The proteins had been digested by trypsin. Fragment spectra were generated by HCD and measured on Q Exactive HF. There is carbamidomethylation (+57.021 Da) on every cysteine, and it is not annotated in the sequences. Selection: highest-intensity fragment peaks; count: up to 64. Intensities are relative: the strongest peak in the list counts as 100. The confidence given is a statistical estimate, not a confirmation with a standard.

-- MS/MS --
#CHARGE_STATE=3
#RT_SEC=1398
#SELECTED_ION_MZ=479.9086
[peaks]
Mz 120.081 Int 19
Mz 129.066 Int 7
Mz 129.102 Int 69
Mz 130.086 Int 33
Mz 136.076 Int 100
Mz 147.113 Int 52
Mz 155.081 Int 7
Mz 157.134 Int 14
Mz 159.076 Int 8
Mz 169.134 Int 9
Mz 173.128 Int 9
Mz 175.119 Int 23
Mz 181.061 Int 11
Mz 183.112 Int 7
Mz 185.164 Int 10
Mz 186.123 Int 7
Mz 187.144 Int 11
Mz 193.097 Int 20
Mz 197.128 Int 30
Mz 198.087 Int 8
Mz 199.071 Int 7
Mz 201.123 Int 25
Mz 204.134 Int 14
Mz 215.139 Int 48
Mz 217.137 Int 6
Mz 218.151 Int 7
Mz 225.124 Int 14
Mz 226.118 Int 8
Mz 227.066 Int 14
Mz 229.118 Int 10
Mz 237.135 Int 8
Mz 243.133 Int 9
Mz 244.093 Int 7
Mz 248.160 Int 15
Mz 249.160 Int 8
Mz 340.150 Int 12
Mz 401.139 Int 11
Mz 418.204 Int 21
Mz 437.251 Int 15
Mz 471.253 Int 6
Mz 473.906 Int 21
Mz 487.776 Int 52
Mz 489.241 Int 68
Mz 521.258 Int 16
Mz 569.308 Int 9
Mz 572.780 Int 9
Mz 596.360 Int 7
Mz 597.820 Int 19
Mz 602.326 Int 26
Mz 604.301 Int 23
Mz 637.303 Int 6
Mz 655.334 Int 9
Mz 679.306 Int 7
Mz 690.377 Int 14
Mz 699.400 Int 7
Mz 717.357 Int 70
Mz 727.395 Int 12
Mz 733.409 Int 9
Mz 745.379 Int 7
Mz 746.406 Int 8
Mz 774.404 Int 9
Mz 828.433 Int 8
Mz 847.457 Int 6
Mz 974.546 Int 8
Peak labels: y(1) +K 147.113, y(2) +T 248.160, y(7) 2+ 437.251, y(8) +T 974.546, y(8) 2+ 487.776, y(9) 2+ +Y 569.308, y(10) 2+ +G 597.820, y(11) 2+ +D 655.334, b(2) +QD 244.093, y(1)-H2O 129.102, y(1)-NH3 130.086, b(2)-NH3 227.066, b(9)-H2O 2+ 521.258, b(11)-H2O 2+ 637.303, p-H2O 3+ 473.906, int TL-CO 187.144, int TL-H2O 197.128, int TL 215.139, int PQ 226.118, imm. Y 136.076
ID: QDGYTLRPQMTK
Confidence: very high, 99%
Competing matches: -
Theoretical neutral mass: 1436.7082 Da | Share of listed intensity explained: 47% | Cleavages seen: 7 of 11 | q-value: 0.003 | Termini: one end was not made by the enzyme | Order not shown by the fragments: L6-M10